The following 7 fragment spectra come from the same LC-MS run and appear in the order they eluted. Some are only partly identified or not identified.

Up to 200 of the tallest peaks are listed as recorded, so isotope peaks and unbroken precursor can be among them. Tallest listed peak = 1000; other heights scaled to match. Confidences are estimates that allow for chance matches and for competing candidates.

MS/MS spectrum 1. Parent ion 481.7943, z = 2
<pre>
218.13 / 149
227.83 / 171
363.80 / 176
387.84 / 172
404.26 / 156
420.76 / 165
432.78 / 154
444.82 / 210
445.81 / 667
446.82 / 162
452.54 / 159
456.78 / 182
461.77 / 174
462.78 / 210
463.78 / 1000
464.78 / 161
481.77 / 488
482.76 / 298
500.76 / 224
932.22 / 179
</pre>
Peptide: no confident match

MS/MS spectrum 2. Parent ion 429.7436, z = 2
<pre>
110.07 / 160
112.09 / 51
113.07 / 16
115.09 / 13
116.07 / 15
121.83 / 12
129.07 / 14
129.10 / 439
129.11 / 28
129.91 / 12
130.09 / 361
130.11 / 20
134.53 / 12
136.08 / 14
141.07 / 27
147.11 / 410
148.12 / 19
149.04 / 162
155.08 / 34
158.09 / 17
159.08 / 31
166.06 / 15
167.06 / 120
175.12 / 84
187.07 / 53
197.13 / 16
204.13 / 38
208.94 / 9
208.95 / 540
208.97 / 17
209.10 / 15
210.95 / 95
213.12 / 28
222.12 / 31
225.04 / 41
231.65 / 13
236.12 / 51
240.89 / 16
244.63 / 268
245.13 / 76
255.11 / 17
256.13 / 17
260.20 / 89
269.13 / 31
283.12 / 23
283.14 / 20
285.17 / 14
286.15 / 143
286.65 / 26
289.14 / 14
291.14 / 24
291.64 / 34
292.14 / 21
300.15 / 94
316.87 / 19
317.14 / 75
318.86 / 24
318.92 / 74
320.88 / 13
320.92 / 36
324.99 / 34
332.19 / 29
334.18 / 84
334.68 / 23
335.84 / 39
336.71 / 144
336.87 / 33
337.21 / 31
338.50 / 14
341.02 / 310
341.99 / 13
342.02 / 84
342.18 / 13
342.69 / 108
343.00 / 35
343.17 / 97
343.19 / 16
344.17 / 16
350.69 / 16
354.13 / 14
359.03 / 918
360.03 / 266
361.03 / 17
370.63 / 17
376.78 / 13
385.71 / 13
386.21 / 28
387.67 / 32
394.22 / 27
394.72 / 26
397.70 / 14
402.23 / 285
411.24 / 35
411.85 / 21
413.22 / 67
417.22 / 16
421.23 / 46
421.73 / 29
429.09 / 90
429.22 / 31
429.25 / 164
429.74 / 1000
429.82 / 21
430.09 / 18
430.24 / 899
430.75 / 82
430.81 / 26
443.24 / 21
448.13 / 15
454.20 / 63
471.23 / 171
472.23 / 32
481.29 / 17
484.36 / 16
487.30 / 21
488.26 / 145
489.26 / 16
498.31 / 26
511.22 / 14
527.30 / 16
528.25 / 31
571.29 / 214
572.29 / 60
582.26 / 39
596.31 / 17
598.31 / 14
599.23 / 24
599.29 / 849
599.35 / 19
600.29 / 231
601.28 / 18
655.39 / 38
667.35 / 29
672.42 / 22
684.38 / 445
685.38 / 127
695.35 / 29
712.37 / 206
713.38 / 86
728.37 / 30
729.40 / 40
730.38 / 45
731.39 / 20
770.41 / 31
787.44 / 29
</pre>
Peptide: no reliable match

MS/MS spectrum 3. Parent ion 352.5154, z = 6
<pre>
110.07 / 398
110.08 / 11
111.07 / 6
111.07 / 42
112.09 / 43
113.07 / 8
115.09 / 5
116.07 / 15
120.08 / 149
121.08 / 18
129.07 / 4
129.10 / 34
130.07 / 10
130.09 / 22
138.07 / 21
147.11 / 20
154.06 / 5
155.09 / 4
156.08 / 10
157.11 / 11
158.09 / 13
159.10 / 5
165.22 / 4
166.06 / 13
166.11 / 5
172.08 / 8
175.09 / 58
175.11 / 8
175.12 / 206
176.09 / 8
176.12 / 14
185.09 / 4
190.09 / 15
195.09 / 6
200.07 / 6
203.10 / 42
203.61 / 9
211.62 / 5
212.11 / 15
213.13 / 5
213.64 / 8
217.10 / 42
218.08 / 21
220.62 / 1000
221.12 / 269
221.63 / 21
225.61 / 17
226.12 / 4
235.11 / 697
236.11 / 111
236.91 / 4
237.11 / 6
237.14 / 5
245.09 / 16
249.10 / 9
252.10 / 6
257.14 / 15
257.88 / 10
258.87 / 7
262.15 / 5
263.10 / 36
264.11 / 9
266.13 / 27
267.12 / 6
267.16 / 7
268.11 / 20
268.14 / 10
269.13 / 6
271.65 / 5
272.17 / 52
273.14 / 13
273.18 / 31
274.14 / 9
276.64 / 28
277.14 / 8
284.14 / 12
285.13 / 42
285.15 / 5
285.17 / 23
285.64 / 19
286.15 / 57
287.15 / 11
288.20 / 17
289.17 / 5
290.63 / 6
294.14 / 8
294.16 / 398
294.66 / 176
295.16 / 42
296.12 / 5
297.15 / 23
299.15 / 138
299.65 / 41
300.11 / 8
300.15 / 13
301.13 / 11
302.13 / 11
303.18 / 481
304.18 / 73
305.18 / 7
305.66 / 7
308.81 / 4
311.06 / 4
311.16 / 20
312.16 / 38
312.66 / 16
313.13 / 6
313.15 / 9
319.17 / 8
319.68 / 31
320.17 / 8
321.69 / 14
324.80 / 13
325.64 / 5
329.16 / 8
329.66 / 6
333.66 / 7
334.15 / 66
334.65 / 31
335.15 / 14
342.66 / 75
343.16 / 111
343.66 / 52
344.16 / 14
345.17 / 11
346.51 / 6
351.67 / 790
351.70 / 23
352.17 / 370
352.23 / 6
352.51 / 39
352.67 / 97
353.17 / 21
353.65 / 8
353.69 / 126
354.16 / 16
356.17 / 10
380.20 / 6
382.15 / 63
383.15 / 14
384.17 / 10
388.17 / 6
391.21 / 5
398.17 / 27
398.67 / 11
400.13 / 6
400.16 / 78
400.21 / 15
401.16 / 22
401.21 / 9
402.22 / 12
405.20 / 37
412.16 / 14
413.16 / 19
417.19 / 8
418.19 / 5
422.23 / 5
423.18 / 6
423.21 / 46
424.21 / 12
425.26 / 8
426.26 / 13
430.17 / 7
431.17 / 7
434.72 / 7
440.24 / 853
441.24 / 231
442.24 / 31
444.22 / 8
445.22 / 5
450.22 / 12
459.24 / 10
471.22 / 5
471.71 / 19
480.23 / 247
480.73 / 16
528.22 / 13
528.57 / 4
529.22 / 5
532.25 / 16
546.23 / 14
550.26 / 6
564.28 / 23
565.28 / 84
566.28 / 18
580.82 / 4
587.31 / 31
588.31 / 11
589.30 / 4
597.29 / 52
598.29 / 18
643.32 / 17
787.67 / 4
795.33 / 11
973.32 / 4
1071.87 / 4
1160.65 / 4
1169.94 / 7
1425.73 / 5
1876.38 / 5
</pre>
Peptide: none found

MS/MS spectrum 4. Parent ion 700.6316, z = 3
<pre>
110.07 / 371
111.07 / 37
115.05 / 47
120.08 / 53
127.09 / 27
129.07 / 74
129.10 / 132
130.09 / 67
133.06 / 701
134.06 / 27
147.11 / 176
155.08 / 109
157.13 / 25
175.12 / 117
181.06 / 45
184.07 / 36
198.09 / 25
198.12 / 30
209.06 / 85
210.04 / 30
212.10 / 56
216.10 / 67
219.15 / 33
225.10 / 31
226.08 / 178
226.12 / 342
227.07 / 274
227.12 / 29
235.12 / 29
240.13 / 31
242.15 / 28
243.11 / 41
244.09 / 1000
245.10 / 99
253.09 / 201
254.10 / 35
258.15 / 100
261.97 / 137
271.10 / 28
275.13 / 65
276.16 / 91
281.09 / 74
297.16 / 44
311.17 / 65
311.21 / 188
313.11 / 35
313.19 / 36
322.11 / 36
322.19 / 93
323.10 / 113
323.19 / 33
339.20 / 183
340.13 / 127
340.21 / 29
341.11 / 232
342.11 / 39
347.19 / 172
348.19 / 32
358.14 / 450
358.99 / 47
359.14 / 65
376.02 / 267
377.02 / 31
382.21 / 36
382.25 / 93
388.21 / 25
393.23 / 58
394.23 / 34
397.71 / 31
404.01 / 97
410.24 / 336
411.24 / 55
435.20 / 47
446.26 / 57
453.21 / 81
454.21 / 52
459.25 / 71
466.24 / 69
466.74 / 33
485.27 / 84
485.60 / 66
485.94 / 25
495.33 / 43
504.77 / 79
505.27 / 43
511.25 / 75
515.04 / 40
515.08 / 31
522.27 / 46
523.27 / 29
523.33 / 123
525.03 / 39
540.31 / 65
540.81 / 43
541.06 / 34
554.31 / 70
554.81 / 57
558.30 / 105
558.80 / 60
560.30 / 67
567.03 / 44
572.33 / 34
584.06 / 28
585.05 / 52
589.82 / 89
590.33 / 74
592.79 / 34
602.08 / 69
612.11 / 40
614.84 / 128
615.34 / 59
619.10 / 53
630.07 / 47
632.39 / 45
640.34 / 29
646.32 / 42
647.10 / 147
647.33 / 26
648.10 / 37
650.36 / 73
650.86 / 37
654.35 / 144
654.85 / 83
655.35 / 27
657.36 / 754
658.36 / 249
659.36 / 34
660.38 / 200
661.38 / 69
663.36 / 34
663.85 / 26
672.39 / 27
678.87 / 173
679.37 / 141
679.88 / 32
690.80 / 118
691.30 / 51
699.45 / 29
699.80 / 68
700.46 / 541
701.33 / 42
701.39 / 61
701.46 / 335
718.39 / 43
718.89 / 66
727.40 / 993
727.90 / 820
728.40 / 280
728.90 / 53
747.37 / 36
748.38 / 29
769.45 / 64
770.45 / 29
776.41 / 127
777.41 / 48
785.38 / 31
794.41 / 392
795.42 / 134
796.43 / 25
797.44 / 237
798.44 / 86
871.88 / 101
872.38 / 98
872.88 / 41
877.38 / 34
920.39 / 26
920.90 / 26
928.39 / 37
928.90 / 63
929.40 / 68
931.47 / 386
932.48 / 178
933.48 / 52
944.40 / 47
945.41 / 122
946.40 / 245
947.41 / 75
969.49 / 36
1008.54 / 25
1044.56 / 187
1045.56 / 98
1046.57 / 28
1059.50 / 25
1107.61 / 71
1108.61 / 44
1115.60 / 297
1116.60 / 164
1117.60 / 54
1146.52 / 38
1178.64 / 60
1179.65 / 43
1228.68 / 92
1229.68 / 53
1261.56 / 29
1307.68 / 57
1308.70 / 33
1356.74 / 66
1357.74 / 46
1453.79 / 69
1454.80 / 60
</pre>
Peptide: no reliable match

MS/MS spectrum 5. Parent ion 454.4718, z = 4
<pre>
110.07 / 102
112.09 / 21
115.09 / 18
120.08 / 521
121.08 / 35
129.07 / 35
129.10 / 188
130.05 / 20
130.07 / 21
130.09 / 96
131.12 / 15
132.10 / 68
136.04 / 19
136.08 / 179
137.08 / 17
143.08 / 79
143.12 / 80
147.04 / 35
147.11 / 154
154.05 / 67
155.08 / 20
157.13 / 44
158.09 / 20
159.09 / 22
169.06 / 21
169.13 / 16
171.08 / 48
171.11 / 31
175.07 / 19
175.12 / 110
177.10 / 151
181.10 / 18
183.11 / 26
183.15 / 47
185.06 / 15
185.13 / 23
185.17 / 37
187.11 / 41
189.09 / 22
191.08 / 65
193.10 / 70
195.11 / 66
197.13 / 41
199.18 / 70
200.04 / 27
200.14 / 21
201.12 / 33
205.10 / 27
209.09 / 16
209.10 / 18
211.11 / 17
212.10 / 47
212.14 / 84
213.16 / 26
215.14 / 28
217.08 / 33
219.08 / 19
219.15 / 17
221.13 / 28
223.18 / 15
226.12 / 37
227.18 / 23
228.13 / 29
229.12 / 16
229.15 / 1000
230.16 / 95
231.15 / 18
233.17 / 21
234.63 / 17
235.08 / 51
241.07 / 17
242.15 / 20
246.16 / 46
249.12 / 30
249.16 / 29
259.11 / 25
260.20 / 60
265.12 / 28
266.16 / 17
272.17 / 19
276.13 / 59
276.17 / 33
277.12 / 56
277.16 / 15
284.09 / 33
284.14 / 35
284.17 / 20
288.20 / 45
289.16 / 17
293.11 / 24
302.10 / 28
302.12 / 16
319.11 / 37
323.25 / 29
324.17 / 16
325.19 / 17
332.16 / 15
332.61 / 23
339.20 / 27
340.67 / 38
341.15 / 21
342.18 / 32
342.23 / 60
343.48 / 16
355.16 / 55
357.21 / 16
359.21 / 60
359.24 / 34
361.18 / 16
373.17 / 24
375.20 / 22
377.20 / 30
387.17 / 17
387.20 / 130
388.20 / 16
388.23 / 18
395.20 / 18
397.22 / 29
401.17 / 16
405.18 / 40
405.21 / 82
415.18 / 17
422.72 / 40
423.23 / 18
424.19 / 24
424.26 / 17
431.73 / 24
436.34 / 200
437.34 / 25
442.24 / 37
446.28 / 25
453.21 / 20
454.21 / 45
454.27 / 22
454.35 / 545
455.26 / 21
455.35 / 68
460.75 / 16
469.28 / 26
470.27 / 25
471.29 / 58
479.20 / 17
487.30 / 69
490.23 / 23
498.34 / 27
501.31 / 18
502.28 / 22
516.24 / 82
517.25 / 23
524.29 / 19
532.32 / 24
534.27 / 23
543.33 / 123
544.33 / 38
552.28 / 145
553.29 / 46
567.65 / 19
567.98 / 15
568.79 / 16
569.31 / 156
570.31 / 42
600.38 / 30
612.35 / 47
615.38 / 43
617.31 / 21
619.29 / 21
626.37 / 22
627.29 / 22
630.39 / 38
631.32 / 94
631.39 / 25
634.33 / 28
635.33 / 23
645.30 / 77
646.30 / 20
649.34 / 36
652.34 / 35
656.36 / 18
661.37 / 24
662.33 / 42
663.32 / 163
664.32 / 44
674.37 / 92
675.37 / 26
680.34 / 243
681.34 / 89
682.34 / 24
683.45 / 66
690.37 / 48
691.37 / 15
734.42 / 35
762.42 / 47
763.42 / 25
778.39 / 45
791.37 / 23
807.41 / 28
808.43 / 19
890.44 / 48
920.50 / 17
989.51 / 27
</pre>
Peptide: none found

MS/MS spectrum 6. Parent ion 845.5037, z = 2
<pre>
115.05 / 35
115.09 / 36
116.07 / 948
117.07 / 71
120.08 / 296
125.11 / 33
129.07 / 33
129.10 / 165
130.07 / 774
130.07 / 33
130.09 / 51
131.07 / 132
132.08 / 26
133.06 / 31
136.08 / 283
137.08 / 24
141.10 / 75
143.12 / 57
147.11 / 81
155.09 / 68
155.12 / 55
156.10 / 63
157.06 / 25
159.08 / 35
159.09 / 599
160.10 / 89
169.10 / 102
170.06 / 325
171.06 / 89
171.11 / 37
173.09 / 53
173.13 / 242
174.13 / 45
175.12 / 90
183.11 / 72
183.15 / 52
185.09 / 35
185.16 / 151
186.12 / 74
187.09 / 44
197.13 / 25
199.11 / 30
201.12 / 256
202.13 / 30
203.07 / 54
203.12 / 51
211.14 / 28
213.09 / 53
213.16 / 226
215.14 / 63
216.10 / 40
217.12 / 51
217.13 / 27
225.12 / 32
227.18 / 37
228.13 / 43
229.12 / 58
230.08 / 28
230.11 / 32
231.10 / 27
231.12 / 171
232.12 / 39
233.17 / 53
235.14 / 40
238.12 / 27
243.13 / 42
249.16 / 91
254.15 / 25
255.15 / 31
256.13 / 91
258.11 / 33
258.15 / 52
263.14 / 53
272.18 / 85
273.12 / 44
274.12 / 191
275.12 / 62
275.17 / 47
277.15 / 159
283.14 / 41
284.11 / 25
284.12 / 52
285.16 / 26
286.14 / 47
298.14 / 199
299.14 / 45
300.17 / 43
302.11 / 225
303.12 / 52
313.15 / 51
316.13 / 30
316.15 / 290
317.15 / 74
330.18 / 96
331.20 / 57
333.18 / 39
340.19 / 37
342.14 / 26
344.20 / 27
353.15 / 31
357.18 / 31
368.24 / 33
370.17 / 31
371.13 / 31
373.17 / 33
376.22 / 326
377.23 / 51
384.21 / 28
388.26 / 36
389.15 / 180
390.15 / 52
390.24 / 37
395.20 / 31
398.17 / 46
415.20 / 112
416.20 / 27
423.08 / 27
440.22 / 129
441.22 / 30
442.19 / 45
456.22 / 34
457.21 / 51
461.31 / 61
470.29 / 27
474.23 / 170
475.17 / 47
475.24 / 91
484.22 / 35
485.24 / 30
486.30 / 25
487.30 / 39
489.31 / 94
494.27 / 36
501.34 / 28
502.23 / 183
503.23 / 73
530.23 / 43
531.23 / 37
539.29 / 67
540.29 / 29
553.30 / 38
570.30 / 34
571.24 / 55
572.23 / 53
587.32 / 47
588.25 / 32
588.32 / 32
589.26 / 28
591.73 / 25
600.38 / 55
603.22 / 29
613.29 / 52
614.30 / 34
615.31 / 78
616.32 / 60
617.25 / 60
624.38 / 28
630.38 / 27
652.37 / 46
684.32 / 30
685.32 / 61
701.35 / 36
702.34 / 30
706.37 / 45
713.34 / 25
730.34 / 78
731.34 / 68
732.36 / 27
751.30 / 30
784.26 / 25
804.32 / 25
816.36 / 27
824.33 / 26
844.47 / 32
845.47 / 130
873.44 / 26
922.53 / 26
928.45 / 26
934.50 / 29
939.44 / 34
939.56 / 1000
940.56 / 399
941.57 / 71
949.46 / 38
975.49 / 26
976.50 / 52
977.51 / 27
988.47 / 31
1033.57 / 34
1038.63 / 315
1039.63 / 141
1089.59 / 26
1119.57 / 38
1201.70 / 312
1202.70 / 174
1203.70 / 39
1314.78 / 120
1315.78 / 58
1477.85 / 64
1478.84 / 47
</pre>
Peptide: LVYLYVPLEIALQR
Confidence in the match: 95%
Backbone bonds with an ion: 8 of 13 | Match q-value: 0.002 | Organism: Dehalobacter restrictus
Assignments: y1 +R (175.12), y4 +ALQ (487.30), y5 +I (600.38), y8 +PLE (939.56), y8^2+ (470.29), y9 +V (1038.63), y10 +Y (1201.70), y11 +L (1314.78), y12 +Y (1477.85), b2 +LV (213.16), b3 +Y (376.22), b4 +L (489.31), b5 +Y (652.37), y8-NH3 (922.53), a2 (185.16), a4 (461.31), a5 (624.38), internal-PLE (340.19), internal-YLY (440.22), internal-VYLY (539.29), Imm-Y (136.08), Imm-Y isotope (137.08), b3 isotope (377.23), internal-YLY isotope (441.22), internal-VYLY isotope (540.29), y8 isotope (940.56), y8 2nd isotope (941.57), y9 isotope (1039.63), y10 isotope (1202.70), y10 2nd isotope (1203.70), y11 isotope (1315.78), y12 isotope (1478.84)

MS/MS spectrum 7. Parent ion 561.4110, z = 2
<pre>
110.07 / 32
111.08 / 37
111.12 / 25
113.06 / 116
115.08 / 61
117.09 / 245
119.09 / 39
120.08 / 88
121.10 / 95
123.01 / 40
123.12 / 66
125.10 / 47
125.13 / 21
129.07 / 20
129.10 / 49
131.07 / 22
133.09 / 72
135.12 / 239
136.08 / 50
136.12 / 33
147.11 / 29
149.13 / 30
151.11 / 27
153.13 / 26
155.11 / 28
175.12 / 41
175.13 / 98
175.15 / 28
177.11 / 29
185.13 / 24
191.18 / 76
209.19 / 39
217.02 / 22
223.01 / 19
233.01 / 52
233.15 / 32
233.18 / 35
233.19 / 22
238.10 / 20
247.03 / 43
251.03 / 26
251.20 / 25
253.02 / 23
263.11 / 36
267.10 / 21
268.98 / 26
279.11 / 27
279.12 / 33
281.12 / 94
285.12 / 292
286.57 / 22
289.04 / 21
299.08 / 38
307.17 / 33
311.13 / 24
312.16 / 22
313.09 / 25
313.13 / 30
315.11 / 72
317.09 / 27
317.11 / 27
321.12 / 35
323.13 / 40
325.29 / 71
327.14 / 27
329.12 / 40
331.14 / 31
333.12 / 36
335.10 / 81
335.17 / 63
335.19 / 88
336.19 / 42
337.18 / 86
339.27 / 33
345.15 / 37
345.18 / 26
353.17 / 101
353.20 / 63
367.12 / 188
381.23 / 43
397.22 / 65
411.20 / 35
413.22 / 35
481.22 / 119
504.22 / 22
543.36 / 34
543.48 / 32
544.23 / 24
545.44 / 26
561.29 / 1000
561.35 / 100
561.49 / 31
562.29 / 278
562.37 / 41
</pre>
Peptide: unknown

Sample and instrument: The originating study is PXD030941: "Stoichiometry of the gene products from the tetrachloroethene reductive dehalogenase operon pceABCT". Organism of origin: Dehalobacter restrictus. Sonication lysis, ultracentrifugation into soluble and membrane fractions, RapiGest, reduction/alkylation, Trypsin/LysC digestion, C18 stage tip; nanoLC C18 150 min gradient on Orbitrap Exploris 480, DDA top10 HCD. Peptides were generated by digestion with trypsin. Instrument: Orbitrap Exploris 480 (fragmentation by HCD).